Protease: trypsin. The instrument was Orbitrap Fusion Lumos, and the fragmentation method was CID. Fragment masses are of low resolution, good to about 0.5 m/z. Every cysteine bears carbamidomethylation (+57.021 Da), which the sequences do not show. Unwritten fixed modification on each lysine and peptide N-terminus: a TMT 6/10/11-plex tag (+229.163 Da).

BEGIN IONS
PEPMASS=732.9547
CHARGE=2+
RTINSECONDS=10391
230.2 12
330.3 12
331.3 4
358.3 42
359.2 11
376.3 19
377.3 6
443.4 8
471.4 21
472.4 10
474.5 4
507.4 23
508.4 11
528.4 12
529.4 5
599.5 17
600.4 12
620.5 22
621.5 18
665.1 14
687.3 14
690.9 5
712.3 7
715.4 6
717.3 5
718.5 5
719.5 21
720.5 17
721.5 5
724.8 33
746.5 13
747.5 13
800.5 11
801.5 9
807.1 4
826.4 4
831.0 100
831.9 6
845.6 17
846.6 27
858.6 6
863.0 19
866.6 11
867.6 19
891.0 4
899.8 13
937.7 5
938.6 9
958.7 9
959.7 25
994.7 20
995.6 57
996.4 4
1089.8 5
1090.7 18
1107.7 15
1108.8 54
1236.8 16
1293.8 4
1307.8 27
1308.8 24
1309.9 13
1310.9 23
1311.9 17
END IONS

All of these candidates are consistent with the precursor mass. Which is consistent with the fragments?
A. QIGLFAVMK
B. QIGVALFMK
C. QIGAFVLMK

C

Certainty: very high
Marked peaks:
330.3 → a_1
358.3 → b_1
359.2 → b_1 13C
376.3 → y_1
377.3 → y_1 13C
443.4 → a_2
471.4 → b_2
507.4 → y_2
528.4 → b_3
529.4 → b_3 13C
599.5 → b_4
620.5 → y_3
718.5 → a_5
719.5 → y_4
724.8 → p-17^2
746.5 → b_5
845.6 → b_6
866.6 → y_5
937.7 → y_6
958.7 → b_7
994.7 → y_7
1090.7 → y_8-17
1107.7 → y_8